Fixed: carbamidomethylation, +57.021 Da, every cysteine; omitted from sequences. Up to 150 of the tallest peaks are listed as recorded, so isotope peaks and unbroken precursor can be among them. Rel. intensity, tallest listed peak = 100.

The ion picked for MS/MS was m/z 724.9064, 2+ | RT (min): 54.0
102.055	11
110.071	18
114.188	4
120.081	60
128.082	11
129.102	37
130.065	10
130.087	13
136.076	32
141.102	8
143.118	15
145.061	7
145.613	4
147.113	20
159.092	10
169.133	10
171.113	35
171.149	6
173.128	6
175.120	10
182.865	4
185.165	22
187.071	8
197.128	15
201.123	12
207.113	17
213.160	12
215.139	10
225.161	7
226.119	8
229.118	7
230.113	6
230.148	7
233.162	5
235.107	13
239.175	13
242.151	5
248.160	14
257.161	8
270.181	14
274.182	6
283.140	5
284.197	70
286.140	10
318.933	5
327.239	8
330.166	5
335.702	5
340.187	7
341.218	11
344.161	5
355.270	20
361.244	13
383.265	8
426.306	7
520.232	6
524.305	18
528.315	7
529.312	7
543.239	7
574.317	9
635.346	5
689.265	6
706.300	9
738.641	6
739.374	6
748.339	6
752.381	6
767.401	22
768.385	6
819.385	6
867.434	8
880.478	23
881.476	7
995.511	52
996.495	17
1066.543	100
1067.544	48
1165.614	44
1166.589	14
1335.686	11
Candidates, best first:
#1 LGLVADLNEYLTK (prob. 99%)
Chemical formula: C66H109N15O21; Calculated mass: 1447.7922 Da; Error: +4.1 ppm; Organism: Anaerostipes caccae
Interpreted peaks: y1 at 147.113 | y2 at 248.160 | y3 at 361.244 | y4 at 524.305 | y6 at 767.401 | y7 at 880.478 | y8 at 995.511 | y9 at 1066.543 | y10 at 1165.614 | b2 at 171.113 | b3 at 284.197 | b4 at 383.265 | y1-H2O at 129.102 | y1-NH3 at 130.087 | y2-H2O at 230.148 | y5-H2O at 635.346 | a2 at 143.118 | a4 at 355.270 | int. LV-CO at 185.165 | int. AD at 187.071 | int. LT-H2O at 197.128 | int. DL-CO at 201.123 | int. LV at 213.160 | int. LT at 215.139 | int. DL at 229.118 | int. GLV at 270.181 | int. VAD at 286.140 | int. GLVA at 341.218 | imm(E) at 102.055 | imm(Y) at 136.076 | y7 isotope at 881.476 | y9 isotope at 1067.544

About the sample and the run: Organisms in this study: Anaerostipes caccae and Pseudoramibacter alactolyticus. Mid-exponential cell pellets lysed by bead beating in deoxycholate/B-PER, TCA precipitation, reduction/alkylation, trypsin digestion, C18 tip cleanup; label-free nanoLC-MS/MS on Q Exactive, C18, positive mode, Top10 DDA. Experimental condition: material: cells; time: mid-exponential phase. Cleaved with trypsin. Fragmentation: HCD; instrument: Q Exactive.